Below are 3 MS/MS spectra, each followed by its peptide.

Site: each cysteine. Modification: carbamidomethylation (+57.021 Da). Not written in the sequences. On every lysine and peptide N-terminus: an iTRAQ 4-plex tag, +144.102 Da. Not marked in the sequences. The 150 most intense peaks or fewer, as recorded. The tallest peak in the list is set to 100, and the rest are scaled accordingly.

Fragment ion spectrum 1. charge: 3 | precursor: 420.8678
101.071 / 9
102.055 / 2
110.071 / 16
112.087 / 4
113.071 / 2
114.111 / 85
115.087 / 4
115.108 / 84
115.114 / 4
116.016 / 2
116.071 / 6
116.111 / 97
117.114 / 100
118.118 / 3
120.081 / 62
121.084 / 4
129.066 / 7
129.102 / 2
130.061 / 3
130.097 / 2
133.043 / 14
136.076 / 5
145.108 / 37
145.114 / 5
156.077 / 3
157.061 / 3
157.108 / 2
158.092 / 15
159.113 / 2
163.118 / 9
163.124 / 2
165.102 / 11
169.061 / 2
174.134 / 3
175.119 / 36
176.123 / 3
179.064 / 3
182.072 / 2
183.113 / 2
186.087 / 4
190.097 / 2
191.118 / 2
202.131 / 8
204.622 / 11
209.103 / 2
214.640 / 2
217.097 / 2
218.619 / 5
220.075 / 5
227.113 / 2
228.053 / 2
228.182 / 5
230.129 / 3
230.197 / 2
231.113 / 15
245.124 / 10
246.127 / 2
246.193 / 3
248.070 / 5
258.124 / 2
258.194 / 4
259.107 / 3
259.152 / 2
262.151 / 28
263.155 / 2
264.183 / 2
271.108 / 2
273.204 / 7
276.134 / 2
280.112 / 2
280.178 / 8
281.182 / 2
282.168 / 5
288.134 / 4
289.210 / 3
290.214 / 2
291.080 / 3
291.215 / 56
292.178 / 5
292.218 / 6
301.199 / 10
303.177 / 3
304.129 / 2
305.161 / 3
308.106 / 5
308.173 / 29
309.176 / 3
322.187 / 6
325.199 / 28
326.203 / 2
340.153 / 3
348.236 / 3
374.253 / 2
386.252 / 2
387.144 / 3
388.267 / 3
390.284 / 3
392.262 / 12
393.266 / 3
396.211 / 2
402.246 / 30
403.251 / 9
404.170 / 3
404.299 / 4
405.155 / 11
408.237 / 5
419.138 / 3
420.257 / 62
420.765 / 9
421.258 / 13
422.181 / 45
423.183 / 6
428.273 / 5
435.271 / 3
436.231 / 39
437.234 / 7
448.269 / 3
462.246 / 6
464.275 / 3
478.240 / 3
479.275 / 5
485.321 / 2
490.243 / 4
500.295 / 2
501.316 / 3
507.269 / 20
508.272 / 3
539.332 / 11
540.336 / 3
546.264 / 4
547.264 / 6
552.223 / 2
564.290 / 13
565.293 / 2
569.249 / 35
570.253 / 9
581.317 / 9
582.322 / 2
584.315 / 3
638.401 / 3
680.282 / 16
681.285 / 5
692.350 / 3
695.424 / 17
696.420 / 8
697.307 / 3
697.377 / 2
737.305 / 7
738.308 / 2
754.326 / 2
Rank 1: YQAGQFCSR
Confidence: confident
Alternatives: nothing close
Share of listed intensity explained: 59%
Bonds covered: 7 of 8
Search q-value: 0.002
Protein's organism: Mus musculus
Precursor neutral mass: 1259.582 Da
Fragment assignments: imm. Q = 101.071, imm. R-NH3 = 112.087, tag reporter = 114.111, tag reporter = 115.108, tag reporter = 115.114, tag reporter = 116.111, tag reporter = 117.114, tag reporter M+1 = 118.118, imm. F = 120.081, imm. F M+1 = 121.084, int. AG = 129.066, imm. C(cam) = 133.043, imm. Y = 136.076, tag ion = 145.108, y1-H2O = 157.108, y1-NH3 = 158.092, y1 = 175.119, y1 M+1 = 176.123, int. GQ = 186.087, int. CS-CO = 220.075, y2-NH3 = 245.124, y2-NH3 M+1 = 246.127, int. CS = 248.070, y2 = 262.151, y2 M+1 = 263.155, int. QF = 276.134, int. FC-CO = 280.112, a1 = 280.178, a1 M+1 = 281.182, int. FC = 308.106, b1 = 308.173, b1 M+1 = 309.176, y5-H2O++ = 340.153, y3-H2O = 404.170, y3-NH3 = 405.155, a2 = 408.237, b2 = 436.231, b2 M+1 = 437.234, a3 = 479.275, b3-NH3 = 490.243, b3 = 507.269, b3 M+1 = 508.272, b4-NH3 = 547.264, y4-NH3 = 552.223, b4 = 564.290, b4 M+1 = 565.293, y4 = 569.249, y4 M+1 = 570.253, y5-NH3 = 680.282, y5-NH3 M+1 = 681.285, b5 = 692.350, y5 = 697.307, y6-NH3 = 737.305, y6-NH3 M+1 = 738.308, y6 = 754.326

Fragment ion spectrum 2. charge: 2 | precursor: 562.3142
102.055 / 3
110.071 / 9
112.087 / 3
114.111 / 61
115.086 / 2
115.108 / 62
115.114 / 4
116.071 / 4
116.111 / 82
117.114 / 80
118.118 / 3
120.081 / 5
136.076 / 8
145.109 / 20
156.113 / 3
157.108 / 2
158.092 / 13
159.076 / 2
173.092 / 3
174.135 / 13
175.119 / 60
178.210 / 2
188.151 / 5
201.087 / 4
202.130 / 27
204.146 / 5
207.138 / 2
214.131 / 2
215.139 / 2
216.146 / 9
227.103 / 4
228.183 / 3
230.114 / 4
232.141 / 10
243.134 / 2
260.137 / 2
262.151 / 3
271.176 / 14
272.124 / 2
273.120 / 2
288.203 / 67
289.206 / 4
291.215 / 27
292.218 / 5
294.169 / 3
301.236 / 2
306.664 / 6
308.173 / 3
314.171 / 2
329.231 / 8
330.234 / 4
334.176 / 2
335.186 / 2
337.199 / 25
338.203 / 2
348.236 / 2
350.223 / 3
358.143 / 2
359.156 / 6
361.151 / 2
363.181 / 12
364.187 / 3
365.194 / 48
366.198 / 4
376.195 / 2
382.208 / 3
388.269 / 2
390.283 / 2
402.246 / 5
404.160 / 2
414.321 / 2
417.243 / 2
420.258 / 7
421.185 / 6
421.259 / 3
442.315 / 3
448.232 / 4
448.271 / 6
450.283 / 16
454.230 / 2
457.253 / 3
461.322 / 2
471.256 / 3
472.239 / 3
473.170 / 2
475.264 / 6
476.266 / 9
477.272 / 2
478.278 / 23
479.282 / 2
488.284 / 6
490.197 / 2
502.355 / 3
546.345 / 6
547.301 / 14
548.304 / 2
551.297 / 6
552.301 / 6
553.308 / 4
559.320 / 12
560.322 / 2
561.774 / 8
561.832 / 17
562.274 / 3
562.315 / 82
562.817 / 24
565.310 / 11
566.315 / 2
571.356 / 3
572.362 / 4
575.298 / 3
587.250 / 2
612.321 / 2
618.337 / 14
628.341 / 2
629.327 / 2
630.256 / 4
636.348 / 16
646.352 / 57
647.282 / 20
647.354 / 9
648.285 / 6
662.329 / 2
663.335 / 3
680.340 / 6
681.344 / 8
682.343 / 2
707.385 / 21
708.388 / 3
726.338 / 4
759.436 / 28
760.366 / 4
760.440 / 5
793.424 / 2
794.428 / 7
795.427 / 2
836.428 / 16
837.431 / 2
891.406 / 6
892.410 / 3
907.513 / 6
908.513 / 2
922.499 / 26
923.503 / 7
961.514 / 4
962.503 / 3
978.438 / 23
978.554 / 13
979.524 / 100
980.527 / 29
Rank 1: GYISAAELR
Confidence: confident
Alternatives: nothing close
Share of listed intensity explained: 65%
Bonds covered: 8 of 8
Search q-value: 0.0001
Precursor neutral mass: 1122.614 Da
Fragment assignments: imm. E = 102.055, imm. R-NH3 = 112.087, tag reporter = 114.111, tag reporter = 115.108, tag reporter = 115.114, tag reporter = 116.111, tag reporter = 117.114, tag reporter M+1 = 118.118, imm. Y = 136.076, tag ion = 145.109, y1-H2O = 157.108, y1-NH3 = 158.092, int. SA = 159.076, int. AE-CO = 173.092, a1 = 174.135, y1 = 175.119, int. AE = 201.087, b1 = 202.130, int. EL-CO = 215.139, int. SAA = 230.114, int. EL = 243.134, y2-NH3 = 271.176, int. AAE = 272.124, y2 = 288.203, y2 M+1 = 289.206, int. AEL = 314.171, a2 = 337.199, a2 M+1 = 338.203, int. SAAE = 359.156, int. YIS = 364.187, b2 = 365.194, b2 M+1 = 366.198, y3 = 417.243, a3 = 450.283, y4-NH3 = 471.256, b3 = 478.278, b3 M+1 = 479.282, y4 = 488.284, b4-H2O = 547.301, b4-H2O M+1 = 548.304, y5 = 559.320, y5 M+1 = 560.322, parent++ = 562.315, parent++ M+1 = 562.817, b4 = 565.310, b4 M+1 = 566.315, b5-H2O = 618.337, y6-H2O = 628.341, y6-NH3 = 629.327, b5 = 636.348, y6 = 646.352, y6 M+1 = 647.354, b6 = 707.385, b6 M+1 = 708.388, y7 = 759.436, y7 M+1 = 760.440, b7 = 836.428, b7 M+1 = 837.431, y8 = 922.499, y8 M+1 = 923.503

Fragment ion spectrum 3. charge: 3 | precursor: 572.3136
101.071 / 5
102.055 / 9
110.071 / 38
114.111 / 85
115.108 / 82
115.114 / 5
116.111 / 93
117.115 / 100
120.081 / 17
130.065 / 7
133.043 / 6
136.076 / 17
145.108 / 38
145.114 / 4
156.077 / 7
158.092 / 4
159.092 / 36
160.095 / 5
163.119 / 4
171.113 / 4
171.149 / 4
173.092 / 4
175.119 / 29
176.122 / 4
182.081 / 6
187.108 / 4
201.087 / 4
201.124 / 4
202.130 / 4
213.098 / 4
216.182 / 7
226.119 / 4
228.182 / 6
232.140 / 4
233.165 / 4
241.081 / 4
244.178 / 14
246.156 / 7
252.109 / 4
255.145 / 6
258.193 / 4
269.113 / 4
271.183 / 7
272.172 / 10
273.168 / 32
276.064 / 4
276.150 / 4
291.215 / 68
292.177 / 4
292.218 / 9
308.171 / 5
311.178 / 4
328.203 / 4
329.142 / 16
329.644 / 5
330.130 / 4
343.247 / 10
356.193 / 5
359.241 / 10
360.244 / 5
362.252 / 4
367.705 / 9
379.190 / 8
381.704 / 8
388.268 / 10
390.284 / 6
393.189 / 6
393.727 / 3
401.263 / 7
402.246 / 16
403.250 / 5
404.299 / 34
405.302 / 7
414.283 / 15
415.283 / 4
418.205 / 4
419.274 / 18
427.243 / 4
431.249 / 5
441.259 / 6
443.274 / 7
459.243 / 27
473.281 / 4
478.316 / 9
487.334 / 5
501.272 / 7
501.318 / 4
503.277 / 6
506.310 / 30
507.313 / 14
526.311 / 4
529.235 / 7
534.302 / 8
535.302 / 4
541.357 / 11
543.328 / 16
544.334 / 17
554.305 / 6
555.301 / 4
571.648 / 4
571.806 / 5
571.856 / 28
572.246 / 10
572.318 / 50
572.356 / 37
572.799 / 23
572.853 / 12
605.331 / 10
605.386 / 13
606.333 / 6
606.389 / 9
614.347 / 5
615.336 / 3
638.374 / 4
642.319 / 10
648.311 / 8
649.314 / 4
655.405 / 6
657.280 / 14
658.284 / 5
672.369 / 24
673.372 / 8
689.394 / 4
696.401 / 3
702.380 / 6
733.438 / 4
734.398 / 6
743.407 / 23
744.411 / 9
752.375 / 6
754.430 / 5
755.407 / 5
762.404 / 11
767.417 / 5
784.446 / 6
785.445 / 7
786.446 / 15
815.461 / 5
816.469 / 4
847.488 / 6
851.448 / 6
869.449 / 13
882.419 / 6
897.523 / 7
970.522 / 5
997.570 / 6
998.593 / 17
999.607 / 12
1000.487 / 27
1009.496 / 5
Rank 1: VVAEEAWENHLK via the M+2 peak
Confidence: confident
Alternatives: nothing close
Share of listed intensity explained: 46%
Bonds covered: 11 of 11
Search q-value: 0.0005
Protein's organism: Mus musculus
Precursor neutral mass: 1713.919 Da (M+2 peak)
Fragment assignments: imm. E = 102.055, imm. H = 110.071, tag reporter = 114.111, tag reporter = 115.108, tag reporter = 115.114, tag reporter = 116.111, tag reporter = 117.115, tag ion = 145.108, imm. W = 159.092, imm. W M+1 = 160.095, a1 = 216.182, b1 = 244.178, y3++ = 271.183, y1 = 291.215, y1 M+1 = 292.218, y4++ = 328.203, int. AEE = 330.130, b2 = 343.247, y2 = 404.299, y2 M+1 = 405.302, b3 = 414.283, b3 M+1 = 415.283, y3 = 541.357, b4 = 543.328, b4 M+1 = 544.334, parent+++ = 571.648, y4-NH3 = 638.374, y4 = 655.405, b5 = 672.369, b5 M+1 = 673.372, b6 = 743.407, b6 M+1 = 744.411, y5-NH3 = 767.417, y5 = 784.446, y5 M+1 = 785.445, y5 M+2 = 786.446, y6 = 970.522

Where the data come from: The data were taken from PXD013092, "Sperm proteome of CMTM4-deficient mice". The biological source of the sample is Mus musculus. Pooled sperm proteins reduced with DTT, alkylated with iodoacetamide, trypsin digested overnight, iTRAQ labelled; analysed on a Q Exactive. Sample details: material: sperm; itraq mix: Cmtm4 knockout and wild type. Digestion protease: trypsin. Instrument | Q Exactive.